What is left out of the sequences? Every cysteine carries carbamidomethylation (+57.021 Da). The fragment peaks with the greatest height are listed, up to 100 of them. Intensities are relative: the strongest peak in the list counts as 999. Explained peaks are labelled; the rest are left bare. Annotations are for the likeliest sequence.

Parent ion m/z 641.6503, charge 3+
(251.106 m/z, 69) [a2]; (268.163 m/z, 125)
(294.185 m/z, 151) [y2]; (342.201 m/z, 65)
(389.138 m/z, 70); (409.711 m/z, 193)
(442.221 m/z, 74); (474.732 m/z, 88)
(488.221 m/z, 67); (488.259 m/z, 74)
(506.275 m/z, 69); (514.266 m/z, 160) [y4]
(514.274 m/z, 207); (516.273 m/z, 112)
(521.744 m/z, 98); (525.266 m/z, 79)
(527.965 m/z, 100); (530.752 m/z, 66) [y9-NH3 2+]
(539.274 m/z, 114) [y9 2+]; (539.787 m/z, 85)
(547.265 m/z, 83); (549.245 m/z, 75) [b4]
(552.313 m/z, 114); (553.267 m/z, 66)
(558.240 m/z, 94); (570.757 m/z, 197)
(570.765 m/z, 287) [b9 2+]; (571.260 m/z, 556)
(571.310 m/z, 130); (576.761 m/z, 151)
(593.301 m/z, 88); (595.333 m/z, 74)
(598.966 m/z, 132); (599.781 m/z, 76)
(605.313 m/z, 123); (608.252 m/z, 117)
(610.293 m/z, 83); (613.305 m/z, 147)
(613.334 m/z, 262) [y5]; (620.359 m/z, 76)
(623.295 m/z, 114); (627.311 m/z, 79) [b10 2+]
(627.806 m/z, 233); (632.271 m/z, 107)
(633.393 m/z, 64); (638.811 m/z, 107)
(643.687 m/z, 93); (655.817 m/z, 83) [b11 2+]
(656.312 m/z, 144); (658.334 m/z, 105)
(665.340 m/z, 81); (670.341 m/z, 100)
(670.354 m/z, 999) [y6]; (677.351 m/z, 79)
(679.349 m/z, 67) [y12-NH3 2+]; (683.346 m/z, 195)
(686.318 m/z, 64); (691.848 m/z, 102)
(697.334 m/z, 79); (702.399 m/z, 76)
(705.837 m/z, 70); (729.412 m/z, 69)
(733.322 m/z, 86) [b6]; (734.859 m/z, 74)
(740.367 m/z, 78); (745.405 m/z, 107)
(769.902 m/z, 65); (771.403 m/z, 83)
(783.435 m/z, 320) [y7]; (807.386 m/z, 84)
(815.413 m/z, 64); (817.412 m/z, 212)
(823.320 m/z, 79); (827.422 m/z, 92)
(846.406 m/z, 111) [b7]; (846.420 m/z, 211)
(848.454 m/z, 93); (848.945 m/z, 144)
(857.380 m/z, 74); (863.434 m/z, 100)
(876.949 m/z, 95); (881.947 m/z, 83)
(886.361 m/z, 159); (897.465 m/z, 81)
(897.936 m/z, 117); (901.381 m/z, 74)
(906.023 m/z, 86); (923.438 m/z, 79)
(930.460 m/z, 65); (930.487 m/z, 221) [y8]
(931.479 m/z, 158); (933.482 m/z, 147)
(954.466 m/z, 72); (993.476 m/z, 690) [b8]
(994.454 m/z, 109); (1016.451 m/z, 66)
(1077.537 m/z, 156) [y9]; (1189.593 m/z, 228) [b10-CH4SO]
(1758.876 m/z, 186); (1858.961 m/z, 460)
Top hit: YDNRPSLFM[+15.9949]LGVGYKF (prob. 99%)
PTMs: oxidation on M9 | Chemical formula: C90H131N21O24S | Explained intensity: 31% | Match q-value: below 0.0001 | Observed mass: 1921.929 Da

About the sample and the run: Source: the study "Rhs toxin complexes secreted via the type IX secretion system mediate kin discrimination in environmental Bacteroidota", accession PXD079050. Source species: Chryseobacterium nematophagum. Sample conditions: material: culture supernatant (secreted proteins); genotype: wild type; time: overnight culture; extract: TCA precipitation. Digestion enzyme: trypsin. The mass spectrometer was timsTOF HT.